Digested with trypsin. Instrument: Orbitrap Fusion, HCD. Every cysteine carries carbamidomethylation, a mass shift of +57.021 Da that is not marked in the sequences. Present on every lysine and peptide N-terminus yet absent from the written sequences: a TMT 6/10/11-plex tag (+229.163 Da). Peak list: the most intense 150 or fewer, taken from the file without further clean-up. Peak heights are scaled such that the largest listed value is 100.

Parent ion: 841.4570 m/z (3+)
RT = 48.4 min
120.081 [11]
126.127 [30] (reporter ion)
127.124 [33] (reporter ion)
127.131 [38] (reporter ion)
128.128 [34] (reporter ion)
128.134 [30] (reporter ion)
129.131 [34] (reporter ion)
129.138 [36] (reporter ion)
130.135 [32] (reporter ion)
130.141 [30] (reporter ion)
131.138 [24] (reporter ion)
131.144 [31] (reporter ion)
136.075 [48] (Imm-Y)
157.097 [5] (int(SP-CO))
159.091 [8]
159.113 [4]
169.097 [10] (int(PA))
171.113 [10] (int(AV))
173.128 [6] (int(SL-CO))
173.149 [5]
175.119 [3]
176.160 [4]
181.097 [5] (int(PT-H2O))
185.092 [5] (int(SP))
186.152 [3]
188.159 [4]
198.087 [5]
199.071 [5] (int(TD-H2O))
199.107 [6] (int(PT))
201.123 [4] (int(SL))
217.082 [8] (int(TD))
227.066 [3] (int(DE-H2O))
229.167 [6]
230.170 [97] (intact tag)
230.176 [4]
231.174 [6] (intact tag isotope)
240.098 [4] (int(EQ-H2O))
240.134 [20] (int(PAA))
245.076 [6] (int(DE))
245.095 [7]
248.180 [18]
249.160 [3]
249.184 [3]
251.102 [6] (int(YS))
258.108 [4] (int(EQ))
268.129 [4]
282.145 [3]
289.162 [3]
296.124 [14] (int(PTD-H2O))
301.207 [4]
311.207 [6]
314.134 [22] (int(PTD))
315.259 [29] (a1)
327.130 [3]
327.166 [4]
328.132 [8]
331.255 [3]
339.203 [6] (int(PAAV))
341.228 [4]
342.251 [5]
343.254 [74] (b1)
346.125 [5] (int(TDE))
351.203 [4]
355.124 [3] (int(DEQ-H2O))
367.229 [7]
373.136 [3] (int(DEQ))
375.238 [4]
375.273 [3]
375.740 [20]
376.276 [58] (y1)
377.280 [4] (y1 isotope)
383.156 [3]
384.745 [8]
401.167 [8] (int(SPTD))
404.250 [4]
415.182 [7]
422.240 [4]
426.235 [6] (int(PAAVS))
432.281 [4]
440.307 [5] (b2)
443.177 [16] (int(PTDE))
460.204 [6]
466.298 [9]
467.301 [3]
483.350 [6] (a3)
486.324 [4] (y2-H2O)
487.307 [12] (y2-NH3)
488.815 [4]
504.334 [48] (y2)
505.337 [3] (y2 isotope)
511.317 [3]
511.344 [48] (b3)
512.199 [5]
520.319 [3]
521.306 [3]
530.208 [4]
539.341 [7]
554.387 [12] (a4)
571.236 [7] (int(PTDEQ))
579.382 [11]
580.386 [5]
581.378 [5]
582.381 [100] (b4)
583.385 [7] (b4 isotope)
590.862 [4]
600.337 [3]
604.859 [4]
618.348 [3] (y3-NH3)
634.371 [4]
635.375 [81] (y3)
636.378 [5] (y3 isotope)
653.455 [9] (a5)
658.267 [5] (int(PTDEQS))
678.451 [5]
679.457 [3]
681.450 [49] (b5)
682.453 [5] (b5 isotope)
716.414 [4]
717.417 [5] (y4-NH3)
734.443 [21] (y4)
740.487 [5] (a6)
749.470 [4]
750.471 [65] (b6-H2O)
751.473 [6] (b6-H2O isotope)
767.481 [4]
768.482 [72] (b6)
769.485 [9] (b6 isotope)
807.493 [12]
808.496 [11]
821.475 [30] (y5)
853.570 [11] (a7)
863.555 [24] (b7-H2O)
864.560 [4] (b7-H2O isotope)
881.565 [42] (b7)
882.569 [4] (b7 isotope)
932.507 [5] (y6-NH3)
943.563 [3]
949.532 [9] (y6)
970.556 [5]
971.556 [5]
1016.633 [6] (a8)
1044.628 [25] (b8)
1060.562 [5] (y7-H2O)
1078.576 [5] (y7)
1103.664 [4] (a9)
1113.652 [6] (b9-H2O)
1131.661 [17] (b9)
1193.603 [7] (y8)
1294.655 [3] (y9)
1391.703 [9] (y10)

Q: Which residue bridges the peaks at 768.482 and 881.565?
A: Observed 113.083, residue mass 113.084, matched to leucine or isoleucine (L/I).

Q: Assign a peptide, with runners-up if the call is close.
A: LPAAVSLYSPTDEQSVMQK
Estimated probability: 99%
Lower-ranked matches: none

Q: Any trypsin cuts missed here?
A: None present.

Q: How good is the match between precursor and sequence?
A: Against the calculated m/z of 841.4574, the error is -0.5 ppm.

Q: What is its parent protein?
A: Protein piccolo (Pclo, Q9JKS6), residues 1833 to 1851.